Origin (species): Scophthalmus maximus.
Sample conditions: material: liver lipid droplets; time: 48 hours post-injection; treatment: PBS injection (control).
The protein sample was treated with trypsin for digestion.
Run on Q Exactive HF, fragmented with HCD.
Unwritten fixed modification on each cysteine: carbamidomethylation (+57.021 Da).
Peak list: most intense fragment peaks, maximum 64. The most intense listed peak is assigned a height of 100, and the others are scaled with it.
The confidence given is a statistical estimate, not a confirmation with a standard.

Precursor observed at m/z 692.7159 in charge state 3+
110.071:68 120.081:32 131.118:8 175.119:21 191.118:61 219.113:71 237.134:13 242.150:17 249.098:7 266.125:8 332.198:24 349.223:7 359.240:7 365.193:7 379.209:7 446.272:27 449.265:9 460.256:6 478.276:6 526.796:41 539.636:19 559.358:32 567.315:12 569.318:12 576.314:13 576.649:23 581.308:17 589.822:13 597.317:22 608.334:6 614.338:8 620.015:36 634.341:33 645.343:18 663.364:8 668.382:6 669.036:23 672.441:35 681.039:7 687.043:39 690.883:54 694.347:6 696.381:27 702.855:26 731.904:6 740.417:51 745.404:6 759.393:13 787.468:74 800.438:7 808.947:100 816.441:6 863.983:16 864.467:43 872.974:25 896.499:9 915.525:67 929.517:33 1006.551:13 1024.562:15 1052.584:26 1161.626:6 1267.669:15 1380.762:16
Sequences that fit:
* AFLQHVLSQHQDLLSAIR | firm
Modified residues: none
Elemental formula: C93H150N28O26
Calculated mass: 2075.1276 Da
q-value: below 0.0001
Neutral mass: 2075.126 Da
Peaks accounted for:
ion	m/z
imm. H	110.071
imm. F	120.081
y1	175.119
a2	191.118
b2	219.113
int(HV)	237.134
int(LQ)	242.150
int(QH)	266.125
b3	332.198
y3	359.240
int(QHV)	365.193
int(LQH)	379.209
y4	446.272
y8-H2O++	449.265
b4	460.256
int(LQHV)	478.276
y9++	526.796
y5	559.358
a5	569.318
b10++	581.308
b5	597.317
y16+++	620.015
y11++	634.341
b11++	645.343
y17+++	669.036
y6	672.441
p-NH3+++	687.043
y12++	690.883
b12-NH3++	694.347
b6	696.381
b12++	702.855
y13-NH3++	731.904
y13++	740.417
b13++	759.393
y7	787.468
y14-NH3++	800.438
y14++	808.947
y15-NH3++	864.467
y15++	872.974
b8	896.499
y8	915.525
y16++	929.517
b9-H2O	1006.551
b9	1024.562
y9	1052.584
b10	1161.626
y11	1267.669
y12	1380.762